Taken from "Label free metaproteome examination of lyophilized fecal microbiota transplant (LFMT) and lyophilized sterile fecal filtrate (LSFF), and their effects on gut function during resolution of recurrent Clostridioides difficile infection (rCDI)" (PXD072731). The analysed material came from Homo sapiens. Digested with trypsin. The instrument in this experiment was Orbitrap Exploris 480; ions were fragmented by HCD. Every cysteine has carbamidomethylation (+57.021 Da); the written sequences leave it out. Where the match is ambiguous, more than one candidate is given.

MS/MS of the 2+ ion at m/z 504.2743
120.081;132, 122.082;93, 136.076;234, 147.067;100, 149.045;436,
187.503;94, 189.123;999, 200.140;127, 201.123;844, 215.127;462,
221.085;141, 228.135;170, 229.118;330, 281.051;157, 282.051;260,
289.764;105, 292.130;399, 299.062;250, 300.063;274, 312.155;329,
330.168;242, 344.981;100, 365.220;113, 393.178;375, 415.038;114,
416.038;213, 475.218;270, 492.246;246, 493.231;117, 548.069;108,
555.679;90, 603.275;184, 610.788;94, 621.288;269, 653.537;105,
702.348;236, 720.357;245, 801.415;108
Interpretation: DLTYQVVLG - confident, 99%
Mods: none; Error: +0.5 ppm; Bond coverage: 6 of 8; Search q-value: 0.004; Source protein: Chymotrypsin-like elastase family member 3A (CELA3A, P09093); Location: 78-86; Measured neutral mass: 1006.534 Da; Order not fixed by the main ion series: D1-L2, L8-G9
Peak assignments:
- 136.076: imm. Y
- 189.123: y2
- 200.140: internal QV-CO
- 201.123: a2
- 228.135: internal QV
- 229.118: b2
- 292.130: internal YQ
- 312.155: b3-H2O
- 330.168: b3
- 393.178: internal TYQ
- 475.218: b4-H2O
- 492.246: internal TYQV
- 493.231: b4
- 603.275: b5-H2O
- 621.288: b5
- 702.348: b6-H2O
- 720.357: b6
- 801.415: b7-H2O